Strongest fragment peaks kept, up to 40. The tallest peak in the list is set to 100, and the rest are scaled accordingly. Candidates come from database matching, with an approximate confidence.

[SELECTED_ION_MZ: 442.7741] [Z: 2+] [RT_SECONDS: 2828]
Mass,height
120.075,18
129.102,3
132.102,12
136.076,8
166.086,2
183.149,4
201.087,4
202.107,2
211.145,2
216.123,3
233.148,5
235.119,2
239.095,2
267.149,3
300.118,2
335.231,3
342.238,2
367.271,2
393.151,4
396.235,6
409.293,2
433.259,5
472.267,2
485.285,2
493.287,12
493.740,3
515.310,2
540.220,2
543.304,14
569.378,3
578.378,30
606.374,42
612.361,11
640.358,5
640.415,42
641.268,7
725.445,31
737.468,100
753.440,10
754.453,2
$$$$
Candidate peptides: {"FPARAPLL": 0.99}
Theoretical neutral mass: 883.5280 Da
Explained intensity: 72%
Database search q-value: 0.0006
Observed mass: 883.534 Da
Labelled peaks: y1 (132.102) | y3 (342.238) | y5 (569.378) | y6 (640.415) | y7 (737.468) | b4 (472.267) | b5 (543.304) | b6 (640.358) | b7 (753.440) | a5 (515.310) | a6 (612.361) | a7 (725.445) | internal PL-CO (183.149) | internal PL (211.145) | internal PARA (396.235) | internal PARAP (493.287) | internal PARAPL (606.374)

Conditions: This one is from Homo sapiens. Sample details: strain: C1R.B*35:01; material: B-lymphoblastoid cells; genotype: transfected with HLA-B*35:01; treatment: uninfected; extract: HLA class I peptides immunopurified with W6/32 antibody; fraction: pool 3. Prep note: protease digestion skipped. The measurements were made on Q Exactive.